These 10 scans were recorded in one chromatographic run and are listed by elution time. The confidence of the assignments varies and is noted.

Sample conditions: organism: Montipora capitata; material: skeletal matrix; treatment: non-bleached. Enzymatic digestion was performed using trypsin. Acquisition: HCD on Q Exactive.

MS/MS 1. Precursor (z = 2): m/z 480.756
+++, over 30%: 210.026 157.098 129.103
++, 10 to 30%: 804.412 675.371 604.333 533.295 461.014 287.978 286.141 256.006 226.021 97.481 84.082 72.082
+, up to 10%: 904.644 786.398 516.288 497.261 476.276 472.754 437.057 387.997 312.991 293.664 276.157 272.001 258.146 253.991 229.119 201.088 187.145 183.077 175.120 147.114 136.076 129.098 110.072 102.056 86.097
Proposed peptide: GVEAAGTVEK (0.99)
Chemical formula: C40H69N11O16
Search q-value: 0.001
Order not fixed by the main ion series: G1-V2, T7-V8
Fragment ions:
| m/z | ion |
|---|---|
| 72.082 | immonium V |
| 84.082 | immonium K-NH3 |
| 102.056 | immonium E |
| 129.103 | a_2 |
| 147.114 | y_1 |
| 157.098 | b_2 |
| 183.077 | int(EA-H2O) |
| 201.088 | int(EA) |
| 229.119 | int(VE) |
| 258.146 | a_3 |
| 276.157 | y_2 |
| 286.141 | b_3 |
| 293.664 | y_6-H2O^2 |
| 476.276 | y_4 |
| 533.295 | y_5 |
| 604.333 | y_6 |
| 675.371 | y_7 |
| 786.398 | y_8-H2O |
| 804.412 | y_8 |

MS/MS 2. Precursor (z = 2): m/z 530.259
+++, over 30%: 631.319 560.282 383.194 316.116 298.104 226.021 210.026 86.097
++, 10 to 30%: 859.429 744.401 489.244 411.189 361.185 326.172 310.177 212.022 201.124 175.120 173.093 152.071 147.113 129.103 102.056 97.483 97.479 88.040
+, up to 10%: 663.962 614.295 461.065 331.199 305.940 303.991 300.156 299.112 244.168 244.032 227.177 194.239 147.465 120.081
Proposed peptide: EADIAAQADR (0.99)
Chemical formula: C42H70N14O18
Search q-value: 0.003
Order not fixed by the main ion series: E1-A2, A8-D9
Fragment ions:
| m/z | ion |
|---|---|
| 86.097 | immonium L/I |
| 88.040 | immonium D |
| 102.056 | a_1 |
| 173.093 | a_2 |
| 175.120 | y_1 |
| 298.104 | b_3-H2O |
| 300.156 | int(ADI) |
| 316.116 | b_3 |
| 361.185 | y_3 |
| 411.189 | b_4-H2O |
| 489.244 | y_4 |
| 560.282 | y_5 |
| 614.295 | y_6-NH3 |
| 631.319 | y_6 |
| 744.401 | y_7 |
| 859.429 | y_8 |

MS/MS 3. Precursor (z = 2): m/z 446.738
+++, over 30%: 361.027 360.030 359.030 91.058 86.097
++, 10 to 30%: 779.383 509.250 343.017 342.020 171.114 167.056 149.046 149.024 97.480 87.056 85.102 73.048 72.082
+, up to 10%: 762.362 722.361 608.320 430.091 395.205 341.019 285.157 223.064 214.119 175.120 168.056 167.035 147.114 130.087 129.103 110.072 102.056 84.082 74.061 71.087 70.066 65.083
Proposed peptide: IGNVNYGR (0.99)
Chemical formula: C38H61N13O12
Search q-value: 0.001
Order not fixed by the main ion series: Y6-G7
Fragment ions:
| m/z | ion |
|---|---|
| 72.082 | immonium V |
| 86.097 | immonium L/I |
| 87.056 | immonium N |
| 171.114 | b_2 |
| 175.120 | y_1 |
| 285.157 | b_3 |
| 395.205 | y_3 |
| 509.250 | y_4 |
| 608.320 | y_5 |
| 722.361 | y_6 |
| 762.362 | y_7-NH3 |
| 779.383 | y_7 |

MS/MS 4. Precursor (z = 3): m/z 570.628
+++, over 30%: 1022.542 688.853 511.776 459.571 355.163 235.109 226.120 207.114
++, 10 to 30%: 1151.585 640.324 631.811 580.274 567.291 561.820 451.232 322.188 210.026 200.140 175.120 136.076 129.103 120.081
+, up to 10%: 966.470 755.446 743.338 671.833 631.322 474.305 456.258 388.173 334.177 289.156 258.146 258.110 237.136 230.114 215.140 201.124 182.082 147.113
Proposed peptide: SFVPQEPGEHQISVR (0.99)
Chemical formula: C75H116N22O24
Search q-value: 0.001
Order not fixed by the main ion series: S1-F2, P7-Q11, I12-V14
Fragment ions:
| m/z | ion |
|---|---|
| 120.081 | immonium F |
| 175.120 | y_1 |
| 201.124 | int(IS) |
| 207.114 | a_2 |
| 226.120 | int(PQ) |
| 230.114 | int(QE-CO) |
| 235.109 | b_2 |
| 258.110 | int(QE) |
| 334.177 | b_3 |
| 355.163 | int(PQE) |
| 459.571 | y_12^3 |
| 474.305 | y_4 |
| 511.776 | y_9^2 |
| 567.291 | y_10-H2O^2 |
| 631.322 | y_11-H2O^2 |
| 631.811 | y_11-NH3^2 |
| 640.324 | y_11^2 |
| 688.853 | y_12^2 |
| 1022.542 | y_9 |
| 1151.585 | y_10 |

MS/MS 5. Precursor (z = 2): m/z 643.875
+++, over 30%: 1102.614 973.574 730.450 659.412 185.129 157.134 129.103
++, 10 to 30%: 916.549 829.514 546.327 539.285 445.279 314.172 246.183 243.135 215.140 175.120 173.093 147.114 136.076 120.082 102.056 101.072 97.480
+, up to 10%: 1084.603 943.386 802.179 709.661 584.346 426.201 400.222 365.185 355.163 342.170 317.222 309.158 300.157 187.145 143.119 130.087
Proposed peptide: ALEGSVAITGAAVK (0.99)
Chemical formula: C56H99N15O19
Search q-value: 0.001
Order not fixed by the main ion series: A1-L2, G10-A11
Fragment ions:
| m/z | ion |
|---|---|
| 102.056 | immonium E |
| 129.103 | y_1-H2O |
| 130.087 | y_1-NH3 |
| 147.114 | y_1 |
| 157.134 | a_2 |
| 185.129 | b_2 |
| 187.145 | int(IT-CO) |
| 215.140 | int(IT) |
| 243.135 | int(LE) |
| 246.183 | y_2 |
| 300.157 | int(LEG) |
| 314.172 | b_3 |
| 317.222 | y_3 |
| 445.279 | y_5 |
| 539.285 | b_6-H2O |
| 546.327 | y_6 |
| 659.412 | y_7 |
| 730.450 | y_8 |
| 829.514 | y_9 |
| 916.549 | y_10 |
| 973.574 | y_11 |
| 1084.603 | y_12-H2O |
| 1102.614 | y_12 |

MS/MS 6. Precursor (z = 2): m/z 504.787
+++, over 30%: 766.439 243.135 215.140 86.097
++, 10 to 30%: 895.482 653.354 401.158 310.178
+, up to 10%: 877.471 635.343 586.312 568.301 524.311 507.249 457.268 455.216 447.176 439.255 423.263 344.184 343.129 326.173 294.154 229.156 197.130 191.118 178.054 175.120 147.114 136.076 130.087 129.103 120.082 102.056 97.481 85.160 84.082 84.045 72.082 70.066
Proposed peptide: IEIETLYK (0.99)
Chemical formula: C47H77N9O15
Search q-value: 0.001
Order not fixed by the main ion series: none
Fragment ions:
| m/z | ion |
|---|---|
| 84.045 | immonium E-H2O |
| 84.082 | immonium K-NH3 |
| 86.097 | immonium L/I |
| 102.056 | immonium E |
| 129.103 | y_1-H2O |
| 130.087 | y_1-NH3 |
| 136.076 | immonium Y |
| 147.114 | y_1 |
| 215.140 | a_2 |
| 243.135 | b_2 |
| 310.178 | y_2 |
| 326.173 | int(IET-H2O) |
| 344.184 | int(IET) |
| 423.263 | y_3 |
| 457.268 | int(IETL) |
| 507.249 | int(ETLY) |
| 524.311 | y_4 |
| 568.301 | b_5-H2O |
| 586.312 | b_5 |
| 635.343 | y_5-H2O |
| 653.354 | y_5 |
| 766.439 | y_6 |
| 877.471 | y_7-H2O |
| 895.482 | y_7 |

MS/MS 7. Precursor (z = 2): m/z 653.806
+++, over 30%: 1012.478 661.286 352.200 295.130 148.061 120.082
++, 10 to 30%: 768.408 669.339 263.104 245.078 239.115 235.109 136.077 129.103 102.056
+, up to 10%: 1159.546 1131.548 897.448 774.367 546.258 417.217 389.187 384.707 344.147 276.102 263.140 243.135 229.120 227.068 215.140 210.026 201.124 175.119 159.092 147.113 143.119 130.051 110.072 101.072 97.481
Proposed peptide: THLPGYVEDFE (0.99)
Chemical formula: C60H83N13O20
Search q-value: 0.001
Order not fixed by the main ion series: T1-H2, P4-Y6
Fragment ions:
| m/z | ion |
|---|---|
| 102.056 | immonium E |
| 110.072 | immonium H |
| 120.082 | immonium F |
| 130.051 | y_1-H2O |
| 136.077 | immonium Y |
| 148.061 | y_1 |
| 201.124 | int(VE-CO) |
| 227.068 | int(ED-H2O) |
| 229.120 | int(VE) |
| 235.109 | int(DF-CO) |
| 239.115 | b_2 |
| 245.078 | int(ED) |
| 263.104 | int(DF) |
| 263.140 | int(YV) |
| 295.130 | y_2 |
| 344.147 | int(VED) |
| 352.200 | b_3 |
| 384.707 | b_7^2 |
| 417.217 | int(PGYV) |
| 546.258 | int(PGYVE) |
| 661.286 | int(PGYVED) |
| 669.339 | b_6 |
| 768.408 | b_7 |
| 897.448 | b_8 |
| 1012.478 | b_9 |
| 1131.548 | a_10 |
| 1159.546 | b_10 |

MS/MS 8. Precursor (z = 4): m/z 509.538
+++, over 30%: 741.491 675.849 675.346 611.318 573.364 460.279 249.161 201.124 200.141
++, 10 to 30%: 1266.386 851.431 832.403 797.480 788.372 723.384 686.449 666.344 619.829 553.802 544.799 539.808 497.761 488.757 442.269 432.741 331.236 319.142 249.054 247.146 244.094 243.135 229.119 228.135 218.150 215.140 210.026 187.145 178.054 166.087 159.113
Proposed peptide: NIKHN(deam)GNLTLDQIIEIAK (0.65); else NIKHNGN(deam)LTLDQIIEIAK (0.15); else N(deam)IKHNGNLTLDQIIEIAK (0.10)
The site of the modification is ambiguous.
Fragment ions, assuming the first:
| m/z | ion |
|---|---|
| 187.145 | int(LT-CO) |
| 200.141 | a_2 |
| 201.124 | y_2-NH3 |
| 215.140 | int(LT) |
| 218.150 | y_2 |
| 228.135 | b_2 |
| 229.119 | int(LD) |
| 243.135 | int(IE) |
| 244.094 | int(DQ) |
| 247.146 | b_4^2 |
| 331.236 | y_3 |
| 442.269 | y_4-H2O |
| 460.279 | y_4 |
| 544.799 | b_10-H2O^2 |
| 553.802 | b_10^2 |
| 573.364 | y_5 |
| 611.318 | b_11^2 |
| 666.344 | b_12-H2O^2 |
| 675.346 | b_12^2 |
| 675.849 | b_12^2 M+1 |
| 686.449 | y_6 |
| 797.480 | y_7-NH3 |

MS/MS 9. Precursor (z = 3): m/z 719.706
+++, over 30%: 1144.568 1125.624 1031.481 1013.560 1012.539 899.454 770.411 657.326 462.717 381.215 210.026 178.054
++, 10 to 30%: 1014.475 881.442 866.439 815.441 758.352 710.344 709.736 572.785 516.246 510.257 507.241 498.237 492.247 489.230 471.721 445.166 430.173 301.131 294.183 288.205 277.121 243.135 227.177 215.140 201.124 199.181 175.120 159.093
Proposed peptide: YHEQLSTTALIELFESFK picked at isotope +1 (0.99)
Chemical formula: C100H150N22O31
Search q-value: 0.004
Order not fixed by the main ion series: Y1-H2, Q4-S6, T7-A9, F17-K18
Fragment ions:
| m/z | ion |
|---|---|
| 199.181 | int(LI-CO) |
| 201.124 | int(LS) |
| 215.140 | int(IE-CO) |
| 227.177 | int(LI) |
| 243.135 | int(IE) |
| 277.121 | int(FE) |
| 294.183 | y_2 |
| 301.131 | b_2 |
| 381.215 | y_3 |
| 430.173 | b_3 |
| 471.721 | b_8-H2O^2 |
| 492.247 | y_4-H2O |
| 507.241 | b_9-H2O^2 |
| 510.257 | y_4 |
| 516.246 | b_9^2 |
| 572.785 | b_10^2 |
| 657.326 | y_5 |
| 758.352 | b_6 |
| 770.411 | y_6 |
| 881.442 | y_7-H2O |
| 899.454 | y_7 |
| 1012.539 | y_8 |
| 1031.481 | b_9 |
| 1125.624 | y_9 |
| 1144.568 | b_10 |

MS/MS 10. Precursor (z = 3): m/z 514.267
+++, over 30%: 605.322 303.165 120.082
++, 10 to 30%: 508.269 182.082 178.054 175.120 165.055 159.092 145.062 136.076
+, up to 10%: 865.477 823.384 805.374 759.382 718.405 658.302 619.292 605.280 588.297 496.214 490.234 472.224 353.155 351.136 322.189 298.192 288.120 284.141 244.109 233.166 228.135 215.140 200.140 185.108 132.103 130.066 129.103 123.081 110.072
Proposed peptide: WTIM(ox)GAFLPWFR (0.95)
Chemical formula: C77H105N17O15S
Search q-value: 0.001
Order not fixed by the main ion series: W1-G5
Fragment ions:
| m/z | ion |
|---|---|
| 120.082 | immonium F |
| 159.092 | immonium W |
| 175.120 | y_1 |
| 215.140 | int(TI) |
| 284.141 | int(PW) |
| 303.165 | y_4^2 |
| 322.189 | y_2 |
| 508.269 | y_3 |
| 588.297 | y_4-NH3 |
| 605.280 | b_5 |
| 605.322 | y_4 |
| 658.302 | b_6-H2O |
| 718.405 | y_5 |
| 759.382 | b_7-CH4SO |
| 805.374 | b_7-H2O |
| 823.384 | b_7 |
| 865.477 | y_6 |